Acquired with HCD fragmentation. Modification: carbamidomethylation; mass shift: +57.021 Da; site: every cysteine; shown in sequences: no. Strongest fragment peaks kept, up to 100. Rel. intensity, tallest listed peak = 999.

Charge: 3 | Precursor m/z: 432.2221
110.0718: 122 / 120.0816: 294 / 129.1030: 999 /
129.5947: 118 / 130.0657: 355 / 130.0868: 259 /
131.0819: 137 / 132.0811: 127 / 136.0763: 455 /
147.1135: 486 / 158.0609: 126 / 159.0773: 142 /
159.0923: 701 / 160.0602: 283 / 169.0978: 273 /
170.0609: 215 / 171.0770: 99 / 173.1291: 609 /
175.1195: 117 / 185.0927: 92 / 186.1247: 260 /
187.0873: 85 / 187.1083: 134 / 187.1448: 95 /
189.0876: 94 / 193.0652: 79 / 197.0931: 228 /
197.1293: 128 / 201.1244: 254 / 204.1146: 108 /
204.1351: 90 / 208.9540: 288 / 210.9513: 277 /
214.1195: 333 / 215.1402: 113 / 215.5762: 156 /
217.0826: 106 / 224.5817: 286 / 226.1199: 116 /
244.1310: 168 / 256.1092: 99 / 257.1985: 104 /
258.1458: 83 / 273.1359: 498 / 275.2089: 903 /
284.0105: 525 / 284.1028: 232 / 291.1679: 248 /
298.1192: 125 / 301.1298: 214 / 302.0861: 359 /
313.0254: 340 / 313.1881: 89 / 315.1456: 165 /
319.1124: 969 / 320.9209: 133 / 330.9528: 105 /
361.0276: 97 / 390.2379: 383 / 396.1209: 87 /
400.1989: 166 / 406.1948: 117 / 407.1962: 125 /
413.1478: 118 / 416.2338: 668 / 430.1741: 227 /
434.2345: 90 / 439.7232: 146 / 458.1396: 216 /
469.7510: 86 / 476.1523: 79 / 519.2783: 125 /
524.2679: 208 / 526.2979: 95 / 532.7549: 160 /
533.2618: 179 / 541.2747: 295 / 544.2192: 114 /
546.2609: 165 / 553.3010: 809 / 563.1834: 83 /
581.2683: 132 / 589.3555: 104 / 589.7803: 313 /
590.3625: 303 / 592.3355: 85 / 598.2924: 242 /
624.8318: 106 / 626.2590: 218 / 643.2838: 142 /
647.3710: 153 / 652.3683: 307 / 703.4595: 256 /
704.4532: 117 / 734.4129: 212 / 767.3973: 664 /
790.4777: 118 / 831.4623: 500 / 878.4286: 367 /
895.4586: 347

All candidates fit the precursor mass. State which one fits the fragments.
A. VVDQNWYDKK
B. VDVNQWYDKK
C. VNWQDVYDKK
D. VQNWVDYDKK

Option C.

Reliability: 99%
Explained peaks: 147.1135 y1 | 275.2089 y2 | 390.2379 y3 | 553.3010 y4 | 652.3683 y5 | 767.3973 y6 | 895.4586 y7 | 541.2747 y8²⁺ | 598.2924 y9²⁺ | 214.1195 b2 | 400.1989 b3 | 643.2838 b5 | 129.1030 y1-H2O | 130.0868 y1-NH3 | 257.1985 y2-H2O | 129.5947 y2-NH3²⁺ | 187.1083 y3-NH3²⁺ | 878.4286 y7-NH3 | 439.7232 y7-NH3²⁺ | 532.7549 y8-NH3²⁺ | 589.7803 y9-NH3²⁺ | 197.0931 b2-NH3 | 626.2590 b5-NH3 | 186.1247 a2 | 407.1962 internal-YDK | 430.1741 internal-WQD | 544.2192 internal-NWQD | 136.0763 Y immonium | 159.0923 W immonium